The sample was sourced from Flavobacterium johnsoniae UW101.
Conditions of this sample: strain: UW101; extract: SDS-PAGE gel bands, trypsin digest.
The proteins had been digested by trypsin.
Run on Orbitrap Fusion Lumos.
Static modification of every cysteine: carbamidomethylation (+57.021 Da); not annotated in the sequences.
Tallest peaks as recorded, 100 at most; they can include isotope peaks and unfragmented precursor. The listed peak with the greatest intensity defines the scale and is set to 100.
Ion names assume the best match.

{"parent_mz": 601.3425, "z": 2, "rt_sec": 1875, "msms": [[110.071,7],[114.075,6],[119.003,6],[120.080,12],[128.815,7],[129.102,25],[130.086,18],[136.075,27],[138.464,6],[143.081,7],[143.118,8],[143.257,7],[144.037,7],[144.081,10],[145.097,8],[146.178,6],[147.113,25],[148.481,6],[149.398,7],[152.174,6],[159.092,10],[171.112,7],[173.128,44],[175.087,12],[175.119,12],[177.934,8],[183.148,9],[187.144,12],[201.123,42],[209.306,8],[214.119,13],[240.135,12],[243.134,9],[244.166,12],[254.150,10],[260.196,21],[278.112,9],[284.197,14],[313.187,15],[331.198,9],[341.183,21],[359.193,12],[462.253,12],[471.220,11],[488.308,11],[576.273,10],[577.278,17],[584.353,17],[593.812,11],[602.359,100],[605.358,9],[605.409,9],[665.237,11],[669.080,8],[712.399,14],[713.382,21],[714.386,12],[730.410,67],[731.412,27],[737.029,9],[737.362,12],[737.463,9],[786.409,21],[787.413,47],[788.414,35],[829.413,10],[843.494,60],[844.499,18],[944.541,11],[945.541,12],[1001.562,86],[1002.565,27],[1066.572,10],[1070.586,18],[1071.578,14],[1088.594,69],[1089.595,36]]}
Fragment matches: y1-H2O 129.102, y1-NH3 130.086, y1 147.113, a2 173.128, b2 201.123, b3-H2O 240.135, y2 260.196, a4 331.198, b4-H2O 341.183, b4 359.193, int(IQND) 471.220, y4 488.308, y6-H2O 712.399, y6-NH3 713.382, y6-NH3 M+1 714.386, y6 730.410, y6 M+1 731.412, y7 843.494, y7 M+1 844.499, y8 944.541, y8 M+1 945.541, y9 1001.562, y9 M+1 1002.565, y10-H2O 1070.586, y10 1088.594, y10 M+1 1089.595
Assignment: LSGTIQNDILK
How sure: 0.99
Mods: none | Matched intensity: 52% | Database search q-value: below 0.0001 | Protein's organism: Flavobacterium johnsoniae | Measured neutral mass: 1200.670 Da | Residues whose order the peaks leave open: Q6-N7, D8-I9